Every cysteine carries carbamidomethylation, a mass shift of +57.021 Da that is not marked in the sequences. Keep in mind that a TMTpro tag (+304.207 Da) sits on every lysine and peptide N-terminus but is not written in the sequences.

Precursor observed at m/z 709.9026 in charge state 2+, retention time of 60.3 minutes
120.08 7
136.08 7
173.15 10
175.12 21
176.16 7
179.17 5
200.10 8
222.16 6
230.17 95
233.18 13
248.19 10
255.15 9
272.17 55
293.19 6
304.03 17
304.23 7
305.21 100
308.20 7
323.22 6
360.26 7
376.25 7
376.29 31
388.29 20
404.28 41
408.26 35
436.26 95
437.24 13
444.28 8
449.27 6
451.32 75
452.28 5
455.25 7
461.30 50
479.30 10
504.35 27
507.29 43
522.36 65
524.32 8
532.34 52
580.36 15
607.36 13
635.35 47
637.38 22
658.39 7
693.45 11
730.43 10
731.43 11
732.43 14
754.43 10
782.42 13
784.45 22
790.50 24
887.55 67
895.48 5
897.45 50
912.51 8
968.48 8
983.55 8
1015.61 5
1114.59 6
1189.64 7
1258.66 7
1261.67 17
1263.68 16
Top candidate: MAQFDAK - 99%
PTMs: only the fixed ones
Molecular formula: C51[13C]14H105N11[15N]4O17S
Monoisotopic mass: 1417.7885 Da
Error: +1.5 ppm
Explained intensity: 46%
Backbone bonds with an ion: 6 of 6
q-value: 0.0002
Peak assignments:
120.08 7 immonium F
136.08 7 unknown
173.15 10 unknown
175.12 21 unknown
176.16 7 unknown
179.17 5 unknown
200.10 8 unknown
222.16 6 unknown
230.17 95 unknown
233.18 13 unknown
248.19 10 unknown
255.15 9 unknown
272.17 55 unknown
293.19 6 unknown
304.03 17 unknown
304.23 7 unknown
305.21 100 cleaved tag
308.20 7 unknown
323.22 6 unknown
360.26 7 unknown
376.25 7 unknown
376.29 31 unknown
388.29 20 unknown
404.28 41 unknown
408.26 35 a1+
436.26 95 b1+
437.24 13 unknown
444.28 8 unknown
449.27 6 unknown
451.32 75 y1+
452.28 5 unknown
455.25 7 unknown
461.30 50 unknown
479.30 10 a2+
504.35 27 y2-H2O+
507.29 43 b2+
522.36 65 y2+
524.32 8 unknown
532.34 52 unknown
580.36 15 unknown
607.36 13 a3+
635.35 47 b3+
637.38 22 y3+
658.39 7 unknown
693.45 11 unknown
730.43 10 unknown
731.43 11 unknown
732.43 14 unknown
754.43 10 a4+
782.42 13 b4+
784.45 22 y4+
790.50 24 unknown
887.55 67 unknown
895.48 5 y5-NH3+
897.45 50 b5+
912.51 8 y5+
968.48 8 b6+
983.55 8 y6+
1015.61 5 unknown
1114.59 6 unknown
1189.64 7 unknown
1258.66 7 unknown
1261.67 17 unknown
1263.68 16 unknown
Likely co-fragmented peptide: VGAPPLEK, charge 2, m/z 709.95; its peaks: b2+ 461.30, b3+ 532.34, y2+ 580.36, y3+ 693.45, y4+ 790.50, y5+ 887.55, y7+ 1015.61

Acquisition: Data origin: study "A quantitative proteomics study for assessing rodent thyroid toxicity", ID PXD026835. Sample: Rattus norvegicus. Experimental condition: strain: Wistar (RjHan:WI), male; material: liver; fraction: 1. Protease: trypsin. Instrument = Q Exactive HF; fragmentation = HCD.